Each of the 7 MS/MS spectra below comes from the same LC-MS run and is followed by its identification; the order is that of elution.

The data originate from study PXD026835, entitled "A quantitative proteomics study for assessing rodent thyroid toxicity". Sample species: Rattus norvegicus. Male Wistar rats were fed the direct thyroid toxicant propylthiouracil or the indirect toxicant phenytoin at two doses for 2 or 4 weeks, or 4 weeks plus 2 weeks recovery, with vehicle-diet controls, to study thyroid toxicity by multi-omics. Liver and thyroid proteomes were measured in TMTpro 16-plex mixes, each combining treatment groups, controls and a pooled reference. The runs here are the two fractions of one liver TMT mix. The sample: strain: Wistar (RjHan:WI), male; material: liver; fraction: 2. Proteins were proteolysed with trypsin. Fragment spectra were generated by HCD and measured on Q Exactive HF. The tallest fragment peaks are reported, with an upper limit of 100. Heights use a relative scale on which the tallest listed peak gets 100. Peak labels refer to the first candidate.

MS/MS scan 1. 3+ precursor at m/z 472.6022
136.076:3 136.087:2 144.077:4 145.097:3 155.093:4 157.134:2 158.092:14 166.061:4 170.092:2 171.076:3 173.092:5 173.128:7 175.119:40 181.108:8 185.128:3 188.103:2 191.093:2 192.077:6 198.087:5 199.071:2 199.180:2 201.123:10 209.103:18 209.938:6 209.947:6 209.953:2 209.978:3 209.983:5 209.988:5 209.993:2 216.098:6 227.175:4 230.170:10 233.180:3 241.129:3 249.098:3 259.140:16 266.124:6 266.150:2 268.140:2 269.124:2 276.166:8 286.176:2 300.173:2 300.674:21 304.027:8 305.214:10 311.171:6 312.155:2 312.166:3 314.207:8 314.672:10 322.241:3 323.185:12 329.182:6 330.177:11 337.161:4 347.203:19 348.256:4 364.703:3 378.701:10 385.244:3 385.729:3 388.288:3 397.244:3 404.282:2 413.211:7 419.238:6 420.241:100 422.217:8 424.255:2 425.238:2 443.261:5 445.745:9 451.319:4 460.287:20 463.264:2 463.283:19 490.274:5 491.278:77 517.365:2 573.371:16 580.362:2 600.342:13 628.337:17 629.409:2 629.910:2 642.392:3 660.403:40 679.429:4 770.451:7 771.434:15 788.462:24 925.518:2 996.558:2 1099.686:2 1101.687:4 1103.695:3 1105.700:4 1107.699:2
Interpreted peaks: y(1) = 175.119 | y(2) = 276.166 | y(3) = 347.203 | y(4) = 460.287 | y(5) = 573.371 | y(6) = 660.403 | y(7) = 788.462 | y(8) = 925.518 | y(8)++ = 463.264 | y(9) = 996.558 | b(1) = 420.241 | b(2) = 491.278 | b(3) = 628.337 | b(3)++ = 314.672 | b(4)++ = 378.701 | b(5)++ = 422.217 | y(1)-NH3 = 158.092 | y(2)-NH3 = 259.140 | y(3)-NH3 = 330.177 | y(4)-NH3 = 443.261 | y(6)-H2O = 642.392 | y(7)-H2O = 770.451 | y(7)-NH3 = 771.434 | y(7)-H2O++ = 385.729 | b(5)-H2O++ = 413.211 | a(2) = 463.283 | a(3) = 600.342 | internal AT-CO = 145.097 | internal LA-CO = 157.134 | internal AT = 173.092 | internal SL-CO = 173.128 | internal AH-CO = 181.108 | internal LA = 185.128 | internal QS-CO = 188.103 | internal QS-H2O = 198.087 | internal LL-CO = 199.180 | internal SL = 201.123 | internal AH = 209.103 | internal QS = 216.098 | internal LL = 227.175 | internal HQ = 266.124 | internal LAT = 286.176 | internal QSL-H2O = 311.171 | internal SLL = 314.207 | internal QSL = 329.182 | internal AHQ = 337.161 | internal SLLA = 385.244 | cleaved tag = 305.214
Top hit: [+304.2071]-DAHQSLLATR
Estimated confidence: very strong, 99%
Error: -0.4 ppm | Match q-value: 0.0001 | Species: Rattus norvegicus | Neutral mass: 1414.785 Da | Residues whose order the peaks leave open: none

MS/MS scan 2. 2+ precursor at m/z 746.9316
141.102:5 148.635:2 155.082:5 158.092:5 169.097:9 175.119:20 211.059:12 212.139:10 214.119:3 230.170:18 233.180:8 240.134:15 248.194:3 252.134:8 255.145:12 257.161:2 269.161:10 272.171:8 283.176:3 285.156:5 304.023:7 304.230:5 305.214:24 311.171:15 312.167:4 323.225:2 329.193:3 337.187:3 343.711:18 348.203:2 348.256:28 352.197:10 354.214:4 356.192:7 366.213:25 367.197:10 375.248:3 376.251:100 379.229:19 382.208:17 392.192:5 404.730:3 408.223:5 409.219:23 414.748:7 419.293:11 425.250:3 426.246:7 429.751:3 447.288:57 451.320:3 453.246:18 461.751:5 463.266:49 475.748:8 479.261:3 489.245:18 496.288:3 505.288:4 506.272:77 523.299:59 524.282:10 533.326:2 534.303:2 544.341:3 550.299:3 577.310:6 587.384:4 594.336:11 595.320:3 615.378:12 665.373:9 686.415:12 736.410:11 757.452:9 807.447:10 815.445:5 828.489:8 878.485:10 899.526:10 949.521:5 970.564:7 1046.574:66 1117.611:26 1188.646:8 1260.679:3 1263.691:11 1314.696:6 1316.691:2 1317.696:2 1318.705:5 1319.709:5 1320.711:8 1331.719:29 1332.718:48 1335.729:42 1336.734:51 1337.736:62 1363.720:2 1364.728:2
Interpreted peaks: y(1) = 175.119 | y(2) = 272.171 | y(3) = 329.193 | y(4) = 426.246 | y(5) = 523.299 | y(6) = 594.336 | y(7) = 665.373 | y(8) = 736.410 | y(9) = 807.447 | y(10) = 878.485 | y(11) = 949.521 | y(12) = 1046.574 | y(13) = 1117.611 | b(1) = 376.251 | b(2) = 447.288 | b(3) = 544.341 | b(4) = 615.378 | b(5) = 686.415 | b(6) = 757.452 | b(7) = 828.489 | b(8) = 899.526 | b(9) = 970.564 | y(1)-NH3 = 158.092 | y(2)-NH3 = 255.145 | y(3)-NH3 = 312.167 | y(4)-NH3 = 409.219 | y(5)-NH3 = 506.272 | y(6)-NH3 = 577.310 | a(1) = 348.256 | a(2) = 419.293 | a(4) = 587.384 | internal AP-CO = 141.102 | internal PG = 155.082 | internal AP = 169.097 | internal AAA = 214.119 | internal APA = 240.134 | internal PPG = 252.134 | internal AAAA = 285.156 | internal APAA = 311.171 | internal AAPP = 337.187 | internal PAAAA = 382.208 | internal PAAAAA = 453.246 | cleaved tag = 305.214
Top hit: [+304.2071]-AAPAAAAAAPPGPR
Estimated confidence: very strong, 99%
Error: +0.3 ppm | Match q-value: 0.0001 | Species: Rattus norvegicus | Neutral mass: 1491.849 Da | Residues whose order the peaks leave open: none

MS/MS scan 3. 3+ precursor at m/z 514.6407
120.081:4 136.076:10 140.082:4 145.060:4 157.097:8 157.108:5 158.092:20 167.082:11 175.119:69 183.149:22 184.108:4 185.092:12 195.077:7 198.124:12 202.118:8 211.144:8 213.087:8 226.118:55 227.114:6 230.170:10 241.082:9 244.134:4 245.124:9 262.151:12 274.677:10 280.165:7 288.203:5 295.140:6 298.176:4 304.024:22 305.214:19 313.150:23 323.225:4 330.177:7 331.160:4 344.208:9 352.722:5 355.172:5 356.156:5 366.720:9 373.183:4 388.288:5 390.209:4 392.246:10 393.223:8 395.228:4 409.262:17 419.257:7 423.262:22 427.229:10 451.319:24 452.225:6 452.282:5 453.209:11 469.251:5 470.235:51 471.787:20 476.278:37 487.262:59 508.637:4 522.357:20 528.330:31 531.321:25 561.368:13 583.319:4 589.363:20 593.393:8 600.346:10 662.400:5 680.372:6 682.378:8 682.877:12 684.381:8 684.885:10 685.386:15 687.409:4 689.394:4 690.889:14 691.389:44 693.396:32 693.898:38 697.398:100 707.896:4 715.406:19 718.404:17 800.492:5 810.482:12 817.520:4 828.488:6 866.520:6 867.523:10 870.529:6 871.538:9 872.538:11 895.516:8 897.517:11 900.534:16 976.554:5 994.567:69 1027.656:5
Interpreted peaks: y(1) = 175.119 | y(2) = 262.151 | y(3) = 390.209 | y(4) = 487.262 | y(4)++ = 244.134 | y(5) = 600.346 | y(6) = 697.398 | y(7) = 810.482 | y(8) = 897.517 | y(9) = 994.567 | b(1) = 392.246 | b(2)++ = 274.677 | b(4)++ = 366.720 | b(5)++ = 423.262 | b(6)++ = 471.787 | b(7)++ = 528.330 | y(1)-H2O = 157.108 | y(1)-NH3 = 158.092 | y(2)-NH3 = 245.124 | y(3)-NH3 = 373.183 | y(4)-H2O = 469.251 | y(4)-NH3 = 470.235 | y(5)-NH3 = 583.319 | y(6)-NH3 = 680.372 | y(9)-H2O = 976.554 | b(2)-NH3 = 531.321 | b(4)-NH3 = 715.406 | b(5)-NH3 = 828.488 | precursor-H2O+++ = 508.637 | internal PS-CO = 157.097 | internal PS-H2O = 167.082 | internal LP-CO = 183.149 | internal PS = 185.092 | internal PQ-CO = 198.124 | internal LP = 211.144 | internal PQ = 226.118 | internal PSL-H2O = 280.165 | internal PQS-H2O = 295.140 | internal PSL = 298.176 | internal PQS = 313.150 | internal PSLP = 395.228 | cleaved tag = 305.214
Top hit: [+304.2071]-SRPSLPLPQSR
Estimated confidence: very strong, 99%
Error: -0.5 ppm | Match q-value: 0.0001 | Species: Rattus norvegicus | Neutral mass: 1540.900 Da | Residues whose order the peaks leave open: none

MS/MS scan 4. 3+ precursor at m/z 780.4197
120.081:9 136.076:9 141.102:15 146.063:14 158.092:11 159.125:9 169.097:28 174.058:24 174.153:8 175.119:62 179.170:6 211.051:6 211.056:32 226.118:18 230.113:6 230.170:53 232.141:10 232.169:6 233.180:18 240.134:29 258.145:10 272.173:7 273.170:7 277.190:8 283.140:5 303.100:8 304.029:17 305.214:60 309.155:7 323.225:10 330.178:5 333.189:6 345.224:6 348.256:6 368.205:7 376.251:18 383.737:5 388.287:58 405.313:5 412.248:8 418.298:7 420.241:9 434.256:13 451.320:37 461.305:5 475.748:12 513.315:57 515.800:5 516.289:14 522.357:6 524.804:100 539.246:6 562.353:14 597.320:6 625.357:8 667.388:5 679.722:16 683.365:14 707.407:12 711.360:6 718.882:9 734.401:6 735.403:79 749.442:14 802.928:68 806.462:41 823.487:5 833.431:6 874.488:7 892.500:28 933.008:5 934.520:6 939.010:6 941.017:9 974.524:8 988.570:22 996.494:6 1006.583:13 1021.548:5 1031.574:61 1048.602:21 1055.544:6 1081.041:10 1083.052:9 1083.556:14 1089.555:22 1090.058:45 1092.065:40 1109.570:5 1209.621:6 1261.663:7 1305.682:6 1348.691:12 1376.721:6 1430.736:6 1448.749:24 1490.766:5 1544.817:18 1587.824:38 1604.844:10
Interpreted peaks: y(1) = 175.119 | y(2) = 232.141 | y(3) = 345.224 | y(5) = 513.315 | y(7)++ = 383.737 | y(8) = 823.487 | y(8)++ = 412.248 | y(10) = 1048.602 | y(10)++ = 524.804 | y(13)++ = 683.365 | y(14)++ = 718.882 | y(16) = 1604.844 | y(16)++ = 802.928 | y(17)+++ = 679.722 | b(1) = 174.058 | b(2) = 303.100 | b(3) = 735.403 | b(3)++ = 368.205 | b(6) = 974.524 | y(1)-NH3 = 158.092 | y(7)-NH3 = 749.442 | y(8)-NH3 = 806.462 | y(9)-NH3 = 934.520 | y(10)-NH3 = 1031.574 | y(10)-NH3++ = 516.289 | y(12)-NH3 = 1261.663 | y(13)-NH3 = 1348.691 | y(15)-NH3 = 1490.766 | y(16)-NH3 = 1587.824 | a(1) = 146.063 | a(3) = 707.407 | internal PA-CO = 141.102 | internal PA = 169.097 | internal PQ = 226.118 | internal AAS = 230.113 | internal PAA = 240.134 | internal PQG = 283.140 | internal EK[+304.2071] = 562.353 | cleaved tag = 305.214
Top hit: [+42.0106]-MEK[+304.2071]PAASTEPQGPRPALGR
Estimated confidence: very strong, 99%
Error: -0.7 ppm | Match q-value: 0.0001 | Species: Rattus norvegicus | Neutral mass: 2338.237 Da | Residues whose order the peaks leave open: P4-A5, S7-E9, P10-Q11, P13-R14, P15-A16

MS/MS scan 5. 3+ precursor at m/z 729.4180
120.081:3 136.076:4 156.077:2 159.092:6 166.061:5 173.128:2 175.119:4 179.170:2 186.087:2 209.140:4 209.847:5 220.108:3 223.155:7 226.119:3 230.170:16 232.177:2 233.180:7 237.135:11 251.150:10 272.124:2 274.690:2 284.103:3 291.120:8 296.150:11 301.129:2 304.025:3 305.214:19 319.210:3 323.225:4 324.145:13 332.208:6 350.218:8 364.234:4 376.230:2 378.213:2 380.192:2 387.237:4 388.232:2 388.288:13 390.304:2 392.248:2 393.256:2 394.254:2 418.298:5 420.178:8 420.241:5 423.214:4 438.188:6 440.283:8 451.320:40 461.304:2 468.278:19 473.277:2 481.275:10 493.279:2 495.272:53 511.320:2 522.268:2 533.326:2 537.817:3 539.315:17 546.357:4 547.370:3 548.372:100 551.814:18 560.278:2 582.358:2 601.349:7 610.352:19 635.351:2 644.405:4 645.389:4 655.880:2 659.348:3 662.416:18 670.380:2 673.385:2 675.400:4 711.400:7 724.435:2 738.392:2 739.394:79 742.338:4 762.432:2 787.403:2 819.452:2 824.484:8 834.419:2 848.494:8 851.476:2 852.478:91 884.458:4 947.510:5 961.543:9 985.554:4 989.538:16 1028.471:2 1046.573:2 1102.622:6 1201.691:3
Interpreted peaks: y(1) = 451.320 | y(2) = 548.372 | y(2)++ = 274.690 | y(3) = 662.416 | y(4) = 848.494 | y(5) = 985.554 | y(5)++ = 493.279 | y(9)++ = 724.435 | b(1) = 468.278 | b(2) = 539.315 | b(3) = 610.352 | b(4) = 739.394 | b(5) = 852.478 | b(6) = 989.538 | b(6)++ = 495.272 | b(7) = 1102.622 | b(7)++ = 551.814 | b(8) = 1201.691 | b(8)++ = 601.349 | y(3)-H2O = 644.405 | y(3)-NH3 = 645.389 | y(12)-NH3++ = 851.476 | a(1) = 440.283 | a(2) = 511.320 | a(3) = 582.358 | a(4) = 711.400 | a(5) = 824.484 | a(6) = 961.543 | internal VH-CO = 209.140 | internal LH-CO = 223.155 | internal VH = 237.135 | internal LH = 251.150 | internal AAE = 272.124 | internal HW-CO = 296.150 | internal WN = 301.129 | internal HW = 324.145 | internal HLV = 350.218 | internal LHL = 364.234 | internal ELH = 380.192 | internal VHW = 423.214 | internal HWN = 438.188 | imm. Y = 136.076 | imm. W = 159.092 | cleaved tag = 305.214
Top hit: [+304.2071]-YAAELHLVHWNPK[+304.2071]
Estimated confidence: very strong, 99%
Error: +1.3 ppm | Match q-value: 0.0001 | Species: Rattus norvegicus | Neutral mass: 2185.232 Da | Residues whose order the peaks leave open: none

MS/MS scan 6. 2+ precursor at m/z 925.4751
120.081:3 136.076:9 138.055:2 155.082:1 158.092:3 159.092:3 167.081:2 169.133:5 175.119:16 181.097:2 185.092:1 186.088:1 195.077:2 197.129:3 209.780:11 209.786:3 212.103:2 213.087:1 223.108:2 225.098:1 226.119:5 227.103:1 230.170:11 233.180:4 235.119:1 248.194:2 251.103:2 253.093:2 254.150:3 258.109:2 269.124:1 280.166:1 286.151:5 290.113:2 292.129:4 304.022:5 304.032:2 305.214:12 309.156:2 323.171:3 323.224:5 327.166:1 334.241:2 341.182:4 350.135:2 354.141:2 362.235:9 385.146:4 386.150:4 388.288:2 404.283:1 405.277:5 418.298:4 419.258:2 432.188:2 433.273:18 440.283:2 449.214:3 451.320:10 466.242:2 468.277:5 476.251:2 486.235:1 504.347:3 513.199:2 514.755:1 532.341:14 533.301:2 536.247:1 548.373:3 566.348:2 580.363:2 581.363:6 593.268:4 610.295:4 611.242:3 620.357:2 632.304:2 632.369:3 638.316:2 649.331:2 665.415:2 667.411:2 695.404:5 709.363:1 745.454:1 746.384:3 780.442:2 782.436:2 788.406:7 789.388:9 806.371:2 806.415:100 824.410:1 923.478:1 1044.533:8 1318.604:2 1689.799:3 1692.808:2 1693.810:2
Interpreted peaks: y(1) = 175.119 | y(3) = 466.242 | y(5) = 610.295 | y(6) = 709.363 | y(7) = 806.415 | y(11) = 1318.604 | b(1) = 362.235 | b(2) = 433.273 | b(3) = 532.341 | b(4) = 695.404 | b(5) = 782.436 | b(7) = 1044.533 | y(1)-NH3 = 158.092 | y(2)-NH3 = 286.151 | y(3)-NH3 = 449.214 | y(4)-NH3 = 536.247 | y(5)-NH3 = 593.268 | y(7)-H2O = 788.406 | y(7)-NH3 = 789.388 | a(1) = 334.241 | a(2) = 405.277 | a(3) = 504.347 | a(4) = 667.411 | internal PV-CO = 169.133 | internal DP-CO = 185.092 | internal PV = 197.129 | internal DP = 213.087 | internal YS-CO = 223.108 | internal YS = 251.103 | internal PVG = 254.150 | internal YQ = 292.129 | internal PVGS = 341.182 | internal SFD = 350.135 | internal YSFD = 513.199 | internal PVGSYQ = 632.304 | imm. F = 120.081 | imm. Y = 136.076 | cleaved tag = 305.214
Top hit: [+304.2071]-GAVYSFDPVGSYQR
Estimated confidence: very strong, 99%
Error: +1.4 ppm | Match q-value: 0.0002 | Species: Rattus norvegicus | Neutral mass: 1848.936 Da | Residues whose order the peaks leave open: F6-D7, G10-S11, Y12-Q13

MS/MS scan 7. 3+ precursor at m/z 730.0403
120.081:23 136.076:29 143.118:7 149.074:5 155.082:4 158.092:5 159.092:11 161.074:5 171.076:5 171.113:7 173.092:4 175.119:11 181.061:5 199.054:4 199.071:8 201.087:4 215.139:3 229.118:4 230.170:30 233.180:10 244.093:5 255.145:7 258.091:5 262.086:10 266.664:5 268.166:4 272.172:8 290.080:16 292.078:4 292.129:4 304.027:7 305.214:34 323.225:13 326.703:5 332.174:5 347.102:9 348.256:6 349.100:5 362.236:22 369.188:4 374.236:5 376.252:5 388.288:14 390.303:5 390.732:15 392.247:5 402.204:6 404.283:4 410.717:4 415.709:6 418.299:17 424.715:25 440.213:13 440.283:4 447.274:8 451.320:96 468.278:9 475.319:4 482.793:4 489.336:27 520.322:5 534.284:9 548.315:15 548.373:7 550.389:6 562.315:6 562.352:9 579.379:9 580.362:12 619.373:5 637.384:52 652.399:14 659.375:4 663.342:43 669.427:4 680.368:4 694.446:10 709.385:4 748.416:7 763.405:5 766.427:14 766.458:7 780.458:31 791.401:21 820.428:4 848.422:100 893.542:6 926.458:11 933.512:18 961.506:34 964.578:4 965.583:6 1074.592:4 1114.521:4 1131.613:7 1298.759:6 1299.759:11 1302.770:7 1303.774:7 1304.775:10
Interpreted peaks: y(1) = 451.320 | y(2) = 580.362 | y(3) = 637.384 | y(4) = 766.427 | y(5) = 926.458 | y(7) = 1114.521 | b(1) = 362.236 | b(2) = 548.315 | b(3) = 663.342 | b(4) = 791.401 | b(5) = 848.422 | b(6) = 961.506 | b(7) = 1074.592 | b(8) = 1131.613 | y(2)-H2O = 562.352 | y(3)-H2O = 619.373 | y(4)-H2O = 748.416 | a(2) = 520.322 | a(4) = 763.405 | a(5) = 820.428 | a(6) = 933.512 | internal C[+57.0215]EG = 347.102 | internal GMC[+57.0215] = 349.100 | imm. W = 159.092 | cleaved tag = 305.214
Top hit: [+304.2071]-GWDQGLLGMC[+57.0215]EGEK[+304.2071]
Estimated confidence: very strong, 99%
Error: +1.9 ppm | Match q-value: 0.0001 | Neutral mass: 2187.099 Da | Residues whose order the peaks leave open: none